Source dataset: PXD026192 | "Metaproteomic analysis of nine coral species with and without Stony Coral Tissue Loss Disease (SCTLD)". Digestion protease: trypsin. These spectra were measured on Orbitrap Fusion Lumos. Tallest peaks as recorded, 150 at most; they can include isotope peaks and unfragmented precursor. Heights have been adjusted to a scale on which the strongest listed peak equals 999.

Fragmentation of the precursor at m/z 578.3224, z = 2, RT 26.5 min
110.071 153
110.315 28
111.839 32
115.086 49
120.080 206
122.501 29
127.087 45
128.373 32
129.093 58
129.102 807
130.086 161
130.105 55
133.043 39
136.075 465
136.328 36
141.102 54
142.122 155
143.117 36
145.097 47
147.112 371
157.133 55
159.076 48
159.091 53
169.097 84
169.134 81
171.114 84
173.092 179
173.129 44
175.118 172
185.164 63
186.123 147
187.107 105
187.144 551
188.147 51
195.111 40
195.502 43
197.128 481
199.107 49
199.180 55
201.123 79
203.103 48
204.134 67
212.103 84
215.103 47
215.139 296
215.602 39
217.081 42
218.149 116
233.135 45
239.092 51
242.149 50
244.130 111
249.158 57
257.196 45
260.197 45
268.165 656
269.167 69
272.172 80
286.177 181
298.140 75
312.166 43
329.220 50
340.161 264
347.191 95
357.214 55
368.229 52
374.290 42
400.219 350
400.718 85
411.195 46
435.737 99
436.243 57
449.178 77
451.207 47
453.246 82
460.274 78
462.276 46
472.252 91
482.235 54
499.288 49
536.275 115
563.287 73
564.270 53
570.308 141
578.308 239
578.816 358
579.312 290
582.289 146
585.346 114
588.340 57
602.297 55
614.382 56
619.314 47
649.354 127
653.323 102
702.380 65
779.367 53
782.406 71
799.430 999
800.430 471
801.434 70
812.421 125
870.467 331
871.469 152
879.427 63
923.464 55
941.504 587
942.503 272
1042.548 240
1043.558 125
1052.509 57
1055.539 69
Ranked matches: {"ITAAPNQIEAK": "near certain, 99%"}
Modified residues: none | Bond coverage: 10 of 10 | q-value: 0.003 | Observed mass: 1154.630 Da
Interpreted peaks:
| m/z | ion |
|---|---|
| 129.102 | y1-H2O |
| 130.086 | y1-NH3 |
| 130.105 | y1-H2O M+1 |
| 141.102 | AP-CO internal |
| 145.097 | TA-CO internal |
| 147.112 | y1 |
| 169.097 | AP internal |
| 173.092 | TA internal |
| 187.144 | a2 |
| 188.147 | a2 M+1 |
| 197.128 | b2-H2O |
| 201.123 | y2-NH3 |
| 212.103 | PN internal |
| 215.139 | b2 |
| 218.149 | y2 |
| 242.149 | QI internal |
| 244.130 | TAA internal |
| 268.165 | b3-H2O |
| 269.167 | b3-H2O M+1 |
| 286.177 | b3 |
| 329.220 | a4 |
| 340.161 | PNQ internal |
| 347.191 | y3 |
| 357.214 | b4 |
| 400.219 | y7++ |
| 400.718 | y7++ M+1 |
| 411.195 | APNQ internal |
| 435.737 | y8++ |
| 436.243 | y8++ M+1 |
| 453.246 | PNQI internal |
| 460.274 | y4 |
| 582.289 | PNQIE internal |
| 588.340 | y5 |
| 653.323 | PNQIEA internal |
| 702.380 | y6 |
| 782.406 | y7-NH3 |
| 799.430 | y7 |
| 800.430 | y7 M+1 |
| 801.434 | y7 M+2 |
| 870.467 | y8 |
| 871.469 | y8 M+1 |
| 941.504 | y9 |
| 942.503 | y9 M+1 |
| 1042.548 | y10 |
| 1043.558 | y10 M+1 |